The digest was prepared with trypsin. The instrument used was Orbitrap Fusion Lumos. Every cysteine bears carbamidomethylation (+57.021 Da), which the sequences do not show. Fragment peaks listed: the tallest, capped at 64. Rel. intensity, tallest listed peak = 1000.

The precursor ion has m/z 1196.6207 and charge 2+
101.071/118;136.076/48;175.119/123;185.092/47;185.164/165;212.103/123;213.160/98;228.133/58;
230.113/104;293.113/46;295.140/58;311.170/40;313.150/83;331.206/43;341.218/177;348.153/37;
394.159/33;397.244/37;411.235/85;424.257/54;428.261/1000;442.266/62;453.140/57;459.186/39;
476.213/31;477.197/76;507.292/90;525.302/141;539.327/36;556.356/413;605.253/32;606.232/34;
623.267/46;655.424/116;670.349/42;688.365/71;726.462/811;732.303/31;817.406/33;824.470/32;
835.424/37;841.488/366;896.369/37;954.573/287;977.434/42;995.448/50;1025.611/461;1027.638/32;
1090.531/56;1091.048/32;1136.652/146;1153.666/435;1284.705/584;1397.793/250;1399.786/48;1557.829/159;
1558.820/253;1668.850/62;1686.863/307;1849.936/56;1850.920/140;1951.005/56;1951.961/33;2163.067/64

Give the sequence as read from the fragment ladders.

The precursor is at m/z 1196.6207, its charge is 2+, and its neutral mass is 2391.227 Da.

y series, C-terminal residue first, counted from water plus a proton (19.018):
y1 175.119: +156.101 = R
y 331.206: +156.087 = a gap consistent with R, or G + V
y 428.261: +97.055 = P
y 556.356: +128.095 = K
y 655.424: +99.068 = V
y 726.462: +71.038 = A
y 841.488: +115.026 = D
y 954.573: +113.085 = L/I
y 1025.611: +71.038 = A
y 1153.666: +128.055 = Q
y 1284.705: +131.039 = M
y 1397.793: +113.088 = L/I
y 1557.829: +160.036 = C(+57.02)
y 1686.863: +129.034 = E
y 1849.936: +163.073 = Y
MH+ exceeds the last y ion by 542.30, corresponding to a stretch of undetermined residues

b fragments, read from the N-terminus, starting with one proton (1.007):
b2 213.160: +212.153 = a gap consistent with L/I + V
b3 341.218: +128.058 = Q
b4 442.266: +101.048 = T
b 835.424: +393.158 = a stretch of undetermined residues
b 995.448: +160.024 = C(+57.02)

Across the two ladders, b 442.266 to the complement of y 1849.936: 101.04 = T

That gives (212.153 Da)QTTYECLMQALDAVKP(156.087 Da)R; these steps do not settle the rest. L = Leu or Ile.

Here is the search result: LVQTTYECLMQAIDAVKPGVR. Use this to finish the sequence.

212.153 = LV (calculated 212.152)
156.087 = GV (calculated 156.090)
The peptide's calculated mass is 2391.229 Da.

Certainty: near certain, 99%
Explained peaks: 175.119 [y1 +R] | 331.206 [y3 +GV] | 428.261 [y4 +P] | 556.356 [y5 +K] | 655.424 [y6 +V] | 726.462 [y7 +A] | 841.488 [y8 +D] | 954.573 [y9 +I] | 1025.611 [y10 +A] | 1153.666 [y11 +Q] | 1284.705 [y12 +M] | 1397.793 [y13 +L] | 1557.829 [y14 +C] | 1686.863 [y15 +E] | 1849.936 [y16 +Y] | 213.160 [b2 +LV] | 341.218 [b3 +Q] | 442.266 [b4 +T] | 835.424 [b7 +TYE] | 995.448 [b8 +C] | 411.235 [y4-NH3] | 539.327 [y5-NH3] | 1668.850 [y15-H2O] | 2163.067 [y19-NH3] | 424.257 [b4-H2O] | 525.302 [b5-H2O] | 688.365 [b6-H2O] | 817.406 [b7-H2O] | 977.434 [b8-H2O] | 185.164 [a2] | 212.103 [int QT-H2O] | 228.133 [int VQ] | 230.113 [int QT] | 293.113 [int YE] | 394.159 [int TYE] | 453.140 [int YEC] | 101.071 [imm Q] | 136.076 [imm Y] | 1558.820 [y14 iso1]